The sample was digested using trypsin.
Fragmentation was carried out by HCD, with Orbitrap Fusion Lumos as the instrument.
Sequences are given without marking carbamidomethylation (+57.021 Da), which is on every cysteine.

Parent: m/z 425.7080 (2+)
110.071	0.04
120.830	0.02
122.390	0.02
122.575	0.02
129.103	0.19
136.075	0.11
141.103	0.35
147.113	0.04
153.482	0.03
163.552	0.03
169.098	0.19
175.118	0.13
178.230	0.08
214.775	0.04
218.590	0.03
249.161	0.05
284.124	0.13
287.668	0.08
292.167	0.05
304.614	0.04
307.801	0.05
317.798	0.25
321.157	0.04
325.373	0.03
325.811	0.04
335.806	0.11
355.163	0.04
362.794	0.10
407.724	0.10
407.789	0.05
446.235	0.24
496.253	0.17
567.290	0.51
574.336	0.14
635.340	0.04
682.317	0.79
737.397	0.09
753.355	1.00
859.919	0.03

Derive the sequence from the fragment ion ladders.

Since the precursor at m/z 425.7080 has charge 2+, its neutral mass is 849.401 Da.

Series: y; read from: C-terminus; start: water plus a proton (19.018):
y1 175.118: +156.100 = R
y 496.253: +321.135 = an unassigned stretch
y 567.290: +71.037 = A
y 682.317: +115.027 = D
y 753.355: +71.038 = A
Step from the final y ion to the whole peptide (MH+): 97.05 = P

b series, N-terminal residue first, counted from a proton (1.007):
b2 169.098: +168.091 = a gap that may be A + P (this step gives no order)
b3 284.124: +115.026 = D
b4 355.163: +71.039 = A

These singly charged ions give only part of the sequence: PADA[321.135 Da]R.

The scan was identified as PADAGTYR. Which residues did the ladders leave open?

GTY weighs 321.132, for the gap of 321.135.
Whole peptide: calculated 849.398 Da, measured 849.401.

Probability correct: 99%
Peak assignments: 136.075 (imm(Y)), 141.103 (a2), 169.098 (b2), 175.118 (y1), 284.124 (b3), 321.157 (y2-NH3), 355.163 (b4), 496.253 (y4), 567.290 (y5), 682.317 (y6), 753.355 (y7)